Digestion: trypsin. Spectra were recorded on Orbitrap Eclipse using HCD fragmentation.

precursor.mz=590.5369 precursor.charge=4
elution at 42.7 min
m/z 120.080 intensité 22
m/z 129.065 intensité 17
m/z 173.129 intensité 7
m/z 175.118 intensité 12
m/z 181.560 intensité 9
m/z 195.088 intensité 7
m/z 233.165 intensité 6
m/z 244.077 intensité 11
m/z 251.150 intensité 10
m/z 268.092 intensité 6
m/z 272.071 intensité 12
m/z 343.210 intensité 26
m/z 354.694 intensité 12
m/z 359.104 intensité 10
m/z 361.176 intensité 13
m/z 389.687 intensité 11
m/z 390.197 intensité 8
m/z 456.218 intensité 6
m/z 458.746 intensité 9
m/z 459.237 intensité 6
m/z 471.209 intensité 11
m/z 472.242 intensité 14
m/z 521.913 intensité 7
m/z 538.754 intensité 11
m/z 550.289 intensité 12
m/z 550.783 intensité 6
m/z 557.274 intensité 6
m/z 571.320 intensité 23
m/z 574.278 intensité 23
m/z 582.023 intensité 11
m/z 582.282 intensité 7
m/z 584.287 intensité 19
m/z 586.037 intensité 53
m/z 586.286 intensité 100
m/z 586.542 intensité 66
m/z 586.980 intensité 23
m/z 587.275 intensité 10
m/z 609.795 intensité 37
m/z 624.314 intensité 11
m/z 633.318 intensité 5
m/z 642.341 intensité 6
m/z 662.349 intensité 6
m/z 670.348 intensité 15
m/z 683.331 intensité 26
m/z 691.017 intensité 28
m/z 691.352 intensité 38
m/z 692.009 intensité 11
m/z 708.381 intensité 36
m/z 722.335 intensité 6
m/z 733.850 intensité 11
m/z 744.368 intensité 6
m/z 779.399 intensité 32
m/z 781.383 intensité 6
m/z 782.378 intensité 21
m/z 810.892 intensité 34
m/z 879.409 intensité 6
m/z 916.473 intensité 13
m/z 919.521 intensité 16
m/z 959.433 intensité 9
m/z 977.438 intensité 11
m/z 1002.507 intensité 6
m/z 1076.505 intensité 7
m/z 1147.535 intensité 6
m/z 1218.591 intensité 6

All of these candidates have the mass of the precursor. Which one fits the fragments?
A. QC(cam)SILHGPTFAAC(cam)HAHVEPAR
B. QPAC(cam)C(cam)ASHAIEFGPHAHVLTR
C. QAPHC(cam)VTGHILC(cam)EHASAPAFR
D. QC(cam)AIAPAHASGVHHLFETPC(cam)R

Pick A, QC(cam)SILHGPTFAAC(cam)HAHVEPAR. The matched b and y ions number 24 for A, 2 for B, 2 for C and 4 for D.

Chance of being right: 0.99
Fragment assignments:
- 586.286: p-NH3++++
- 586.542: p-NH3++++ isotope
- 586.037: p-H2O++++
- 691.352: y6-NH3
- 609.795: y11++
- 708.381: y6
- 810.892: y15++
- 691.017: y19+++
- 343.210: y3
- 683.331: y12++
- 571.320: y5
- 574.278: y10++
- 120.080: immonium F
- 782.378: y14++
- 584.287: b5-H2O
- 472.242: y4
- 916.473: y8
- 361.176: b6-H2O++
- 354.694: y6++
- 175.118: y1
- 272.071: b2-NH3
- 624.314: y17+++
- 733.850: y13++
- 471.209: b4-H2O
- 389.687: b7-H2O++
- 538.754: y9++
- 977.438: b9-NH3
- 251.150: int. LH
- 359.104: b3-NH3
- 458.746: y8++
- 521.913: y14+++
- 195.088: int. HG
- 1076.505: y9
- 879.409: y16++
- 744.368: y20+++
- 1147.535: y10
- 1218.591: y11
- 722.335: b13++
- 633.318: b12-H2O++